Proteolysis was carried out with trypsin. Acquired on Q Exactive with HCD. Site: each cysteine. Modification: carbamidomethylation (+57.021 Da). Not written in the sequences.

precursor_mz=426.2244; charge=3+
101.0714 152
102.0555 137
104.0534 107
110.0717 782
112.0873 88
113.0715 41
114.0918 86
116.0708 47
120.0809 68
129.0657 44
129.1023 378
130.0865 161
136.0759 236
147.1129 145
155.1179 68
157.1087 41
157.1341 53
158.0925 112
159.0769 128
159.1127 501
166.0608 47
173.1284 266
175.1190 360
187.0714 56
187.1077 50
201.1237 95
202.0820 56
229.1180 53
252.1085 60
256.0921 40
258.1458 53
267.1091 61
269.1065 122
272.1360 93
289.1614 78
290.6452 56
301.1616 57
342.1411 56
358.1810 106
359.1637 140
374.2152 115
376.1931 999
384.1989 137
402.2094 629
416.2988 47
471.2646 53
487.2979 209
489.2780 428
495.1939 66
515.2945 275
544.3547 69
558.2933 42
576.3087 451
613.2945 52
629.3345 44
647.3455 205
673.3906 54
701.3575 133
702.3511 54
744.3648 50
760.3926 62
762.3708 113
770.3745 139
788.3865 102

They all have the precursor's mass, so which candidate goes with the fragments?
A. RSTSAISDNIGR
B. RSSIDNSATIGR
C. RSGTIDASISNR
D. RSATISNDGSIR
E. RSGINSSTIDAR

Chosen: C (RSGTIDASISNR). Match counts for b and y ions: 1 for A, 1 for B, 12 for C, 2 for D and 4 for E.

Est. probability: 0.99
Annotated peaks: imm R-NH3 = 112.0873, y1-H2O = 157.1087, y1-NH3 = 158.0925, int GT = 159.0769, int SI-CO = 173.1284, y1 = 175.1190, int DA = 187.0714, int SI = 201.1237, int SN = 202.0820, int ID = 229.1180, y2-NH3 = 272.1360, y2 = 289.1614, b3 = 301.1616, y3-H2O = 358.1810, y3-NH3 = 359.1637, a4 = 374.2152, y3 = 376.1931, b4-H2O = 384.1989, b4 = 402.2094, y4-H2O = 471.2646, a5 = 487.2979, y4 = 489.2780, b5 = 515.2945, y5-H2O = 558.2933, y5 = 576.3087, b6-NH3 = 613.2945, y6-H2O = 629.3345, y6 = 647.3455, b7 = 701.3575, y7-H2O = 744.3648, a8 = 760.3926, y7 = 762.3708, b8-H2O = 770.3745, b8 = 788.3865